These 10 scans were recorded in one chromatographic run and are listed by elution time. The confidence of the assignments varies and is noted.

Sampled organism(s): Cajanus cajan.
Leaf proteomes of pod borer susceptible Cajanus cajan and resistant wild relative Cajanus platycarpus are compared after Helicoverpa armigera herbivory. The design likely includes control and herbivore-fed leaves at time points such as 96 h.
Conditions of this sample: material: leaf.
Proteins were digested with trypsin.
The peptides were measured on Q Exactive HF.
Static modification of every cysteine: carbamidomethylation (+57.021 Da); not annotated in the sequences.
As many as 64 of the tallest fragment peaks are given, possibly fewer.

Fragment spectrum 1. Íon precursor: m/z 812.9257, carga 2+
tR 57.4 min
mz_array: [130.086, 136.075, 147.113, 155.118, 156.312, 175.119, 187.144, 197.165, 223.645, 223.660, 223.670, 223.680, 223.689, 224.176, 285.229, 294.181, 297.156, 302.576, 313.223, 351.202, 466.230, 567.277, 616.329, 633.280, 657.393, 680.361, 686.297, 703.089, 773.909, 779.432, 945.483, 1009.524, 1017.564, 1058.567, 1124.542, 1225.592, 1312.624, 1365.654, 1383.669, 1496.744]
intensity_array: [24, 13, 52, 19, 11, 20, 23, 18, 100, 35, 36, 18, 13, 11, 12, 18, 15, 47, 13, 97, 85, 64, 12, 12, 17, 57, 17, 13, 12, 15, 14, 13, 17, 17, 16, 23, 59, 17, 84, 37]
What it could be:
1. KIASTDETVITN(deam)GFK (99%)
Cleavages seen: 13 of 14
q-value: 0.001
Precursor neutral mass: 1623.837 Da
Interpreted peaks: 130.09 is y1-NH3, 147.11 is y1, 224.18 is b2-H2O, 285.23 is a3, 294.18 is y2, 313.22 is b3, 351.20 is y3, 466.23 is y4, 567.28 is y5, 616.33 is b6, 680.36 is y6, 779.43 is y7, 945.48 is b9, 1009.52 is y9, 1058.57 is b10, 1124.54 is y10, 1225.59 is y11, 1312.62 is y12, 1365.65 is y13-H2O, 1383.67 is y13, 1496.74 is y14

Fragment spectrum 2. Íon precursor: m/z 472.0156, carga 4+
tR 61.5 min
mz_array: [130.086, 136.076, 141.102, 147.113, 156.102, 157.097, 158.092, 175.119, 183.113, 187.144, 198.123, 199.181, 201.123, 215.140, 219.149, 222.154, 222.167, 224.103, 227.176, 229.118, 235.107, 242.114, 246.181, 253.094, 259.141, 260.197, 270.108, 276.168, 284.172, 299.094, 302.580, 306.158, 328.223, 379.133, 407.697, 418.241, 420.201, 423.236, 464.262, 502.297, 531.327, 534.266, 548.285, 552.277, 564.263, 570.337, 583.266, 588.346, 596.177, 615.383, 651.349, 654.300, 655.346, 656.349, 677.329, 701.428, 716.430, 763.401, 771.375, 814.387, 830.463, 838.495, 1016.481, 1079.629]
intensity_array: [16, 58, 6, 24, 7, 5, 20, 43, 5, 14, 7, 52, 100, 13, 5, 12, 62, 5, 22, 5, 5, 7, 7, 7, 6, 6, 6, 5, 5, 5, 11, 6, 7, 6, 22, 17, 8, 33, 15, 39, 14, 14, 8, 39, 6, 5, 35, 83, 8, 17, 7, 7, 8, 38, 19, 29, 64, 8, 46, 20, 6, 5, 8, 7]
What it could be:
1. DIPKDHVLQHLGLAATR via the M+1 peak (98%)
Cleavages seen: 9 of 16
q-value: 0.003
Precursor neutral mass: 1884.033 Da (M+1 peak)
Interpreted peaks: 158.09 is y1-NH3, 175.12 is y1, 201.12 is a2, 229.12 is b2, 259.14 is y2-NH3, 276.17 is y2, 418.24 is y4, 531.33 is y5, 570.34 is y6-H2O, 588.35 is y6, 701.43 is y7, 838.50 is y8, 1079.63 is y10

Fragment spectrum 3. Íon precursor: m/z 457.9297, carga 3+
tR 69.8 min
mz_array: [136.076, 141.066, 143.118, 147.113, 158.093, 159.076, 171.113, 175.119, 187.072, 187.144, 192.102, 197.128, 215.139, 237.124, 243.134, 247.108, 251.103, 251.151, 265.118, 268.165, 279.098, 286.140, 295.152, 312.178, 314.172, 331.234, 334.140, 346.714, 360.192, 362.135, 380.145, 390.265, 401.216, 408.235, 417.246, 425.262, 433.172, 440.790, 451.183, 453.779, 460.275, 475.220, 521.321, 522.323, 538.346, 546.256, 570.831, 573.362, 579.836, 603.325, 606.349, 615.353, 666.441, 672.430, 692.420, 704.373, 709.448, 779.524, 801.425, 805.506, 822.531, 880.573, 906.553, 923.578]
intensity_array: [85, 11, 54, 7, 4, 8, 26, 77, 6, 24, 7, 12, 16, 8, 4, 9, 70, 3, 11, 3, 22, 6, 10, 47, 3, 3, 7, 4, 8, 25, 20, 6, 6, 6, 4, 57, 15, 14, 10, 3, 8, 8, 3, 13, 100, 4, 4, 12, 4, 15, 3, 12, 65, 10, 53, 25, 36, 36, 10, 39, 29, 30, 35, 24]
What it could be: unknown
Precursor neutral mass: 1370.767 Da

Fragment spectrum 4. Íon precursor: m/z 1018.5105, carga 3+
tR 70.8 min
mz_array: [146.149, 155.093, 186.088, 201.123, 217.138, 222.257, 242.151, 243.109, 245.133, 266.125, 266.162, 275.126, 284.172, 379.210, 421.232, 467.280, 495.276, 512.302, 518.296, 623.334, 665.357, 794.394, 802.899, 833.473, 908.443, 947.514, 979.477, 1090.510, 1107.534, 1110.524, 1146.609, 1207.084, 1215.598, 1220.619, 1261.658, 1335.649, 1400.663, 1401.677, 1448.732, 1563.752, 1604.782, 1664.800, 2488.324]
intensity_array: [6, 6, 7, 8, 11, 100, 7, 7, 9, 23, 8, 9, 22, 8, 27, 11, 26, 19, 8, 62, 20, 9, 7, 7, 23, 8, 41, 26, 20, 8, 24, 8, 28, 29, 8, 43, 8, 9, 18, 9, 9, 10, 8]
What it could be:
1. IMIHQPLGGAQGGQTDIDIQANEMLHHK via the M+1 peak (99%)
Cleavages seen: 18 of 27
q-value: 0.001
Precursor neutral mass: 3052.510 Da (M+1 peak)
Interpreted peaks: 186.09 is internal-QG, 217.14 is a2, 242.15 is internal-IQ, 243.11 is internal-QGG, 245.13 is b2, 266.13 is internal-HQ, 266.16 is y2-H2O, 275.13 is internal-HH, 284.17 is y2, 379.21 is internal-IHQ, 421.23 is y3, 467.28 is a4, 495.28 is b4, 623.33 is b5, 665.36 is y5, 794.39 is y6, 802.90 is b16^2, 833.47 is b7, 908.44 is y7, 947.51 is b9, 979.48 is y8, 1090.51 is y9-NH3, 1107.53 is y9, 1110.52 is y21^2, 1146.61 is b11, 1207.08 is y23-NH3^2, 1215.60 is y23^2, 1220.62 is y10, 1335.65 is y11, 1448.73 is y12, 1563.75 is y13, 1604.78 is b16, 1664.80 is y14

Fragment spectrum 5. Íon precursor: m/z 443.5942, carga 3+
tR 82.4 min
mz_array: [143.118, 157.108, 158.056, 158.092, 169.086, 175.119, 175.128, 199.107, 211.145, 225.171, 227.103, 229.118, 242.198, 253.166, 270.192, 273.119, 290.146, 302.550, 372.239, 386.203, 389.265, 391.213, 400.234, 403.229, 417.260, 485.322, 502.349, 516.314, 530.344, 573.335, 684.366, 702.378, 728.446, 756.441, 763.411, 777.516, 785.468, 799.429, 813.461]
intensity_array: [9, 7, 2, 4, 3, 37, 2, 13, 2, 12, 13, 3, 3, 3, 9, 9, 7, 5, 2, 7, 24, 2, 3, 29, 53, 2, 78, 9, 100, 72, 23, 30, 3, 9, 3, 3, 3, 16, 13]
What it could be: no peptide assigned
Precursor neutral mass: 1327.761 Da

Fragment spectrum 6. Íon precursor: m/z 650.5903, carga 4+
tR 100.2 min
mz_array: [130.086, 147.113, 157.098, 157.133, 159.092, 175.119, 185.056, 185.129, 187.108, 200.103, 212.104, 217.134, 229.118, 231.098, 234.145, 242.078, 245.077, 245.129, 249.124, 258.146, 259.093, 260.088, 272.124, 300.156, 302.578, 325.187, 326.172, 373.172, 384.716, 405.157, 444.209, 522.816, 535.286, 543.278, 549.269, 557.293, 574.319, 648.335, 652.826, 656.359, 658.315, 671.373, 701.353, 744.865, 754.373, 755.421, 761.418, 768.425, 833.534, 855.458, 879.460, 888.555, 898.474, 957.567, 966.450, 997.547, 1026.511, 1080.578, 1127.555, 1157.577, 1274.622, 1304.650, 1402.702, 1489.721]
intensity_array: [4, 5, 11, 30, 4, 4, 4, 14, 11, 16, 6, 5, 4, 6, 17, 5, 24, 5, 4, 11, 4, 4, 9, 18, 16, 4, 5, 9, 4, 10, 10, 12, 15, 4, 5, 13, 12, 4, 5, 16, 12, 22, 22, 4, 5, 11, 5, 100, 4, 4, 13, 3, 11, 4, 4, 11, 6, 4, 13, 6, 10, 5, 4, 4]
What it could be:
1. ALDSGIVAQAALDVFTEEPPPKDSK via the M+1 peak (99%)
Cleavages seen: 15 of 24
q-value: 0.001
Precursor neutral mass: 2598.332 Da (M+1 peak)
Interpreted peaks: 130.09 is y1-NH3, 147.11 is y1, 157.13 is a2, 185.13 is b2, 200.10 is internal-AQ, 229.12 is internal-LD, 231.10 is internal-TE, 234.15 is y2, 242.08 is internal-DSG-H2O, 249.12 is internal-FT, 258.15 is internal-SGI, 259.09 is internal-EE, 260.09 is internal-DSG, 300.16 is b3, 373.17 is internal-LDSG, 384.72 is y7^2, 444.21 is b5, 535.29 is internal-PPPKD, 557.29 is b6, 574.32 is y5, 648.34 is y18^3, 656.36 is b7, 671.37 is y6, 744.87 is y13^2, 768.43 is y7, 855.46 is b9, 879.46 is y8-H2O, 1026.51 is y9, 1127.56 is y10, 1274.62 is y11

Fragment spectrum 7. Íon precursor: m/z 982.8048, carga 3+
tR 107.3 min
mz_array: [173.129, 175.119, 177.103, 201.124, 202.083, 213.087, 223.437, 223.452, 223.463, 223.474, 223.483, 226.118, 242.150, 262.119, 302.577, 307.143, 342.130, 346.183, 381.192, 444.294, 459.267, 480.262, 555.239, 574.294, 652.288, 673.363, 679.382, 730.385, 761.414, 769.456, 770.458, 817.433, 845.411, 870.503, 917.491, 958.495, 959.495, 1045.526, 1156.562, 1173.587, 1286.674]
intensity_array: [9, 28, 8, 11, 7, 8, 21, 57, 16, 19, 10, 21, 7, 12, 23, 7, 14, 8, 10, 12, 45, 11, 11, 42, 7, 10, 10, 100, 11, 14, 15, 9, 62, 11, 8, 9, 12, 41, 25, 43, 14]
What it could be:
1. GFGFVTYSSPDEVNSAIQSLDGVDLNGR via the M+2 peak (90%)
Cleavages seen: 12 of 27
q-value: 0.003
Precursor neutral mass: 2945.393 Da (M+2 peak)
Interpreted peaks: 173.13 is internal-VT-CO, 175.12 is y1, 177.10 is a2, 201.12 is internal-VT, 202.08 is internal-NS, 213.09 is internal-PD, 242.15 is internal-IQ, 262.12 is b3, 342.13 is internal-PDE, 346.18 is y3, 459.27 is y4, 555.24 is internal-PDEVN, 574.29 is y5, 673.36 is y6, 730.39 is y7, 845.41 is y8, 958.50 is y9, 959.50 is y9 isotope, 1045.53 is y10, 1156.56 is y11-NH3, 1173.59 is y11, 1286.67 is y12

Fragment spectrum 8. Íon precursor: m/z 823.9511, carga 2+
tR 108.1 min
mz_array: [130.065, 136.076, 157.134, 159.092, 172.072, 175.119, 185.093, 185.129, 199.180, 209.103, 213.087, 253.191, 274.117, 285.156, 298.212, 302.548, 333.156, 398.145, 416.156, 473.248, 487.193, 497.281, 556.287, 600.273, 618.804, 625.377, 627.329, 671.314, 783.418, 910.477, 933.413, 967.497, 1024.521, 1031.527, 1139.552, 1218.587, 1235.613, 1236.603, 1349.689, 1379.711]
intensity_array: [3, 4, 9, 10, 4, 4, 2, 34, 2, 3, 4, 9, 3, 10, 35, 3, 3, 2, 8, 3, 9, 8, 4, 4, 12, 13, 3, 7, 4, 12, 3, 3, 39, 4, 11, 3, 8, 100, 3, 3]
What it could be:
1. LALLPN(deam)GGPSGLFFSR (99%)
Cleavages seen: 9 of 15
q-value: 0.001
Precursor neutral mass: 1645.888 Da
Interpreted peaks: 157.13 is a2, 175.12 is y1, 185.09 is internal-PS, 185.13 is b2, 213.09 is internal-PN(deam), 298.21 is b3, 556.29 is y4, 618.80 is y12^2, 910.48 is y8, 967.50 is y9, 1024.52 is y10, 1139.55 is y11, 1218.59 is y12-H2O, 1236.60 is y12, 1349.69 is y13

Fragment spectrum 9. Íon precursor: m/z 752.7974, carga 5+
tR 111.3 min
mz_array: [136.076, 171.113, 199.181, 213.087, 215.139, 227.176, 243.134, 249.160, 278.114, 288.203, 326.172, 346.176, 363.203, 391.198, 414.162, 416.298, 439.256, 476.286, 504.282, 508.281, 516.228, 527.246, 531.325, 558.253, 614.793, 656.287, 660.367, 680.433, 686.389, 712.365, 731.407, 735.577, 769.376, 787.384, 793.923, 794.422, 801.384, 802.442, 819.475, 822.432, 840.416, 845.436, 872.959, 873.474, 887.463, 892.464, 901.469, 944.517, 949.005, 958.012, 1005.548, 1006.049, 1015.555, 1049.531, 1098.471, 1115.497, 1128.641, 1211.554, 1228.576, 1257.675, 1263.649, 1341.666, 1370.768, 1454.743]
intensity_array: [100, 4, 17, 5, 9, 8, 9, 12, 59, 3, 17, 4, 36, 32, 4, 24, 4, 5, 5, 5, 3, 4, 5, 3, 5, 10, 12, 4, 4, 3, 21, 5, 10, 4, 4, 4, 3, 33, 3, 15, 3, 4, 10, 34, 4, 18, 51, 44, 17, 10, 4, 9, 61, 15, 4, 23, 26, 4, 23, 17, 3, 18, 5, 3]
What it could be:
1. GGYIISDNSSGNKPDIILIGTGSELEIAAAAAEDLRK via the M+1 peak (95%)
Cleavages seen: 19 of 36
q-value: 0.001
Precursor neutral mass: 3758.951 Da (M+1 peak)
Interpreted peaks: 136.08 is Y immonium, 171.11 is internal-IG, 199.18 is internal-II-CO, 213.09 is internal-PD, 215.14 is internal-EL-CO, 227.18 is internal-II, 243.13 is internal-EL, 278.11 is b3, 326.17 is internal-PDI, 363.20 is a4, 391.20 is b4, 416.30 is y3, 439.26 is internal-PDII, 476.29 is a5, 504.28 is b5, 508.28 is y10^2, 531.33 is y4, 660.37 is y5, 731.41 is y6, 793.92 is y15^2, 794.42 is y15^2 isotope, 802.44 is y7, 822.43 is y16^2, 872.96 is y17^2, 873.47 is y8, 892.46 is y18-H2O^2, 901.47 is y18^2, 944.52 is y9, 949.01 is y19-H2O^2, 958.01 is y19^2, 1005.55 is y20-H2O^2, 1006.05 is y20-NH3^2, 1015.56 is y10, 1128.64 is y11, 1257.68 is y12, 1370.77 is y13

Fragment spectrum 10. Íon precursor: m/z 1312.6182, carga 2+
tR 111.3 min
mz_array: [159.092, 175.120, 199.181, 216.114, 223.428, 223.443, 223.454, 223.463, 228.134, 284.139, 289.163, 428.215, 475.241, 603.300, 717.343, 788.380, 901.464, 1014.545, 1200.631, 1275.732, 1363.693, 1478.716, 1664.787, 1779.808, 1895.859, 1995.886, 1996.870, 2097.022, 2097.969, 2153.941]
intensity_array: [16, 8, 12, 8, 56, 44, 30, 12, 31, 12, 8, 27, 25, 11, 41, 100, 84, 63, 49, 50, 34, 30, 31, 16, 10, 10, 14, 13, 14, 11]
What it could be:
1. LIGWGTTDDGEDYWLLANQWNR via the M+1 peak (99%)
Cleavages seen: 15 of 21
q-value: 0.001
Precursor neutral mass: 2623.222 Da (M+1 peak)
Interpreted peaks: 159.09 is W immonium, 175.12 is y1, 199.18 is a2, 289.16 is y2, 475.24 is y3, 603.30 is y4, 717.34 is y5, 788.38 is y6, 901.46 is y7, 1014.55 is y8, 1200.63 is y9, 1363.69 is y10, 1478.72 is y11, 1664.79 is y13, 1779.81 is y14, 1995.89 is y16, 2153.94 is y18